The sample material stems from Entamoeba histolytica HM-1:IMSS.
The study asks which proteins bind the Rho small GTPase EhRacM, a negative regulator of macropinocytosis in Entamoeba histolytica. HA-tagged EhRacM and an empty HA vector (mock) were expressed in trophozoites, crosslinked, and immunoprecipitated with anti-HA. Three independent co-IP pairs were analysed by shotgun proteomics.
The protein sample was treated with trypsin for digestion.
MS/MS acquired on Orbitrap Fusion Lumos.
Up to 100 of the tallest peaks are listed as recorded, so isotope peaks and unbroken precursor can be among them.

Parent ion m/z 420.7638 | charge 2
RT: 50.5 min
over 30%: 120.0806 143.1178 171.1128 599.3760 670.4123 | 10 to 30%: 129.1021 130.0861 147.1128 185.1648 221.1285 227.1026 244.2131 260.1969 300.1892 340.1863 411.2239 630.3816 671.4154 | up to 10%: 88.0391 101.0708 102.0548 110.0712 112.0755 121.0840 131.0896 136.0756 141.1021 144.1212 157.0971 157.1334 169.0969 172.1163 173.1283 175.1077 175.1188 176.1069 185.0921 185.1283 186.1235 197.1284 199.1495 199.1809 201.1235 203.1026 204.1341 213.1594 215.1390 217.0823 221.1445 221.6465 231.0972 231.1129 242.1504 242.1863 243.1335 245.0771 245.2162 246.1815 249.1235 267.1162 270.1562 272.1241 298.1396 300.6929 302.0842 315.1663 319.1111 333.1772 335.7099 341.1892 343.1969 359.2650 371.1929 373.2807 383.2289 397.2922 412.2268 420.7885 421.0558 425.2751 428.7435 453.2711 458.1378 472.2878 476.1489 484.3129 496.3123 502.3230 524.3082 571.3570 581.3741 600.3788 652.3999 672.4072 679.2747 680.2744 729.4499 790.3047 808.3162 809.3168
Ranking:
- GIAPEIIK	firm
Modified residues: none
Elemental formula: C39H69N9O11
Calculated mass: 839.5117 Da
Precursor mass error: +1.7 ppm
Bond coverage: 6 of 7
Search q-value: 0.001
Peak identities: 147.1128 (y1), 260.1969 (y2), 373.2807 (y3), 502.3230 (y4), 599.3760 (y5), 300.1892 (y5²⁺), 670.4123 (y6), 335.7099 (y6²⁺), 171.1128 (b2), 242.1504 (b3), 129.1021 (y1-H2O), 130.0861 (y1-NH3), 242.1863 (y2-H2O), 484.3129 (y4-H2O), 652.3999 (y6-H2O), 143.1178 (a2), 141.1021 (AP-CO internal), 157.1334 (IA-CO internal), 169.0969 (AP internal), 185.1283 (IA internal), 215.1390 (EI-CO internal), 227.1026 (PE internal), 243.1335 (EI internal), 298.1396 (APE internal), 340.1863 (PEI internal), 411.2239 (IAPE internal), 453.2711 (PEII internal), 102.0548 (immonium E), 131.0896 (y1-NH3 iso1), 144.1212 (a2 iso1), 172.1163 (b2 iso1), 300.6929 (y5²⁺ iso1), 341.1892 (PEI internal iso1), 412.2268 (IAPE internal iso1), 600.3788 (y5 iso1), 671.4154 (y6 iso1)